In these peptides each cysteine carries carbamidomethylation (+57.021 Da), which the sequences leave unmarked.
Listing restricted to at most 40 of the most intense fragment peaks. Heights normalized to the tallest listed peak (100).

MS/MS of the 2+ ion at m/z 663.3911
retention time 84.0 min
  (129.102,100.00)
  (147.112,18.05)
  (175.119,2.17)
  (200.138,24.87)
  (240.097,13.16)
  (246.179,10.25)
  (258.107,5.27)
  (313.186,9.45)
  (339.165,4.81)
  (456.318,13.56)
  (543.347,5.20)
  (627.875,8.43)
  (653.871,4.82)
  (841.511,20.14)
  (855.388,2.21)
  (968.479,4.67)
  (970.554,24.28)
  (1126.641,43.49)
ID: AKGVEGLQSPIVK, probability 0.99
Modifications: none | Molecular formula: C59H104N16O18 | Precursor mass error: -2.9 ppm | Intensity explained: 85% | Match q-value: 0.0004 | Source protein: Aspartate--tRNA(Asp/Asn) ligase (aspS, Q88NJ4) | Protein positions: 361-373 | Taxon: Pseudomonas putida | Measured neutral mass: 1324.768 Da | Residues whose order the peaks leave open: G3-V4, G6-Q8, P10-I11
Identified fragments: [(147.112, "y1"), (246.179, "y2"), (456.318, "y4"), (543.347, "y5"), (841.511, "y8"), (970.554, "y9"), (1126.641, "y11"), (627.875, "y12 2+"), (200.138, "b2"), (129.102, "y1-H2O")]

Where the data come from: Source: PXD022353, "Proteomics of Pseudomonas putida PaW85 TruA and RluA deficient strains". Sample: Pseudomonas putida KT2440. Sample details: strain: PaW85 (KT2440 isogenic); material: whole cells; genotype: wild type; medium: M9 glucose + casamino acids; time: mid-log phase. Digestion protease: trypsin. Mass spectrometer: LTQ Orbitrap XL.